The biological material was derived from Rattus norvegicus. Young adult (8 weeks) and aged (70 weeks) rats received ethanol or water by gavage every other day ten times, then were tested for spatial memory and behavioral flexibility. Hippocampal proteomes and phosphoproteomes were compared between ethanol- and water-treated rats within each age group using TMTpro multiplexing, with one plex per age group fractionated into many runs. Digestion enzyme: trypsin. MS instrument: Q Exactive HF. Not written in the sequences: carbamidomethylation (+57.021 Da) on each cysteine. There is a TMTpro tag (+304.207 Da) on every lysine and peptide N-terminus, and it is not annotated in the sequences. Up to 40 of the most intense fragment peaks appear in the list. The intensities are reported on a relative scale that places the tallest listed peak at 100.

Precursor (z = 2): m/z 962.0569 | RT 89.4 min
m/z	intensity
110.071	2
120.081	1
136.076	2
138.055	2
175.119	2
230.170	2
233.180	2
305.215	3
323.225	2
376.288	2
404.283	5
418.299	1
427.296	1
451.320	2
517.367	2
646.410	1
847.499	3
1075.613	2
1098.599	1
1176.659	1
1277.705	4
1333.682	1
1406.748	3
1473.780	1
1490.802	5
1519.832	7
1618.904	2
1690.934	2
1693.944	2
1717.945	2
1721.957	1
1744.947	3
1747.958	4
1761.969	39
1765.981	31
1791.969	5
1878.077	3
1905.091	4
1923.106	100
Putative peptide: VLETTVEIFNK, carrying a sodium ion in place of a proton (+21.982 Da) at an undetermined site - 40% or anything else - 60%
Precursor neutral mass: 1922.099 Da
Fragment annotation: 451.320 (y1); 1075.613 (y6); 1176.659 (y7); 1277.705 (y8); 1406.748 (y9); 1519.832 (y10); 404.283 (b1); 517.367 (b2); 646.410 (b3); 1098.599 (b7); 376.288 (a1); 1923.106 (parent); 120.081 (immonium F); 305.215 (whole tag)